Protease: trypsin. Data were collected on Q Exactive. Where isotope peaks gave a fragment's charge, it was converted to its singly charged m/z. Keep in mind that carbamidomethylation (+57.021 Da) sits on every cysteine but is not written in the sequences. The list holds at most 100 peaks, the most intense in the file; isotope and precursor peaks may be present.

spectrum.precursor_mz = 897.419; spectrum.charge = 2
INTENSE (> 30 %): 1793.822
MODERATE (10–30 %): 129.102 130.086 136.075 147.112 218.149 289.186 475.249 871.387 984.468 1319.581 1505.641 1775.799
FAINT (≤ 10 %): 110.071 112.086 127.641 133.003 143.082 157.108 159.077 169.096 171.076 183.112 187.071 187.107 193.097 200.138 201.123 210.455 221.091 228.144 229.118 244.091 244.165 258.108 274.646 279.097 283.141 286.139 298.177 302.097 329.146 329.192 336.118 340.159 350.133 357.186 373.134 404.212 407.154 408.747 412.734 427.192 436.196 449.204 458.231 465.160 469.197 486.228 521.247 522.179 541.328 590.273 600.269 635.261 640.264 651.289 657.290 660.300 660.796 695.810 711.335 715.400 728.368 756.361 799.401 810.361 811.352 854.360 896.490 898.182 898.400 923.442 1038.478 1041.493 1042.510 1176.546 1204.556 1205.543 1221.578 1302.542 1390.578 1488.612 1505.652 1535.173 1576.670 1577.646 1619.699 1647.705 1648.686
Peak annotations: immonium R-NH3 = 112.086, y1-H2O = 129.102, y1-NH3 = 130.086, immonium Y = 136.075, int AA = 143.082, y1 = 147.112, int DA-CO = 159.077, int DA = 187.071, int GY-CO = 193.097, y2-H2O = 200.138, y2-NH3 = 201.123, y2 = 218.149, int GY = 221.091, b2 = 228.144, int DL = 229.118, int EN = 244.091, int ADA = 258.108, int YD = 279.097, int DLG = 286.139, y3 = 289.186, int DAD = 302.097, int ADAA = 329.146, a3 = 329.192, int GYD = 336.118, b3-NH3 = 340.159, int YDA = 350.133, b3 = 357.186, int EEN = 373.134, y4 = 404.212, int GYDA = 407.154, b8-H2O++ = 427.192, b8++ = 436.196, int DLGY = 449.204, a4 = 458.231, int YDAD = 465.160, b4-NH3 = 469.197, y5 = 475.249, b4 = 486.228, b10++ = 521.247, y6 = 590.273, b5 = 600.269, b6-NH3 = 640.264, b12-H2O++ = 651.289, b6 = 657.290, b12++ = 660.300, b12++ 13C = 660.796, b13++ = 695.810, a7 = 728.368, b7 = 756.361, y8 = 810.361, b8-NH3 = 854.360, b8 = 871.387, y9 = 923.442, b9 = 984.468, y10 = 1038.478, b10 = 1041.493, y12-H2O = 1176.546, b11 = 1204.556, b12-NH3 = 1302.542, b12 = 1319.581, b14-NH3 = 1488.612, b14 = 1505.652, b15 = 1576.670, y16-H2O = 1619.699, b16 = 1647.705, prec = 1793.822
Likeliest peptide: RAEENGVDLGYDADAAK 0.99
Modified residues: none
Chemical formula: C74H116N22O30
Calculated monoisotopic mass: 1792.8228 Da
Cleavages seen: 15 of 16
Observed mass: 1792.823 Da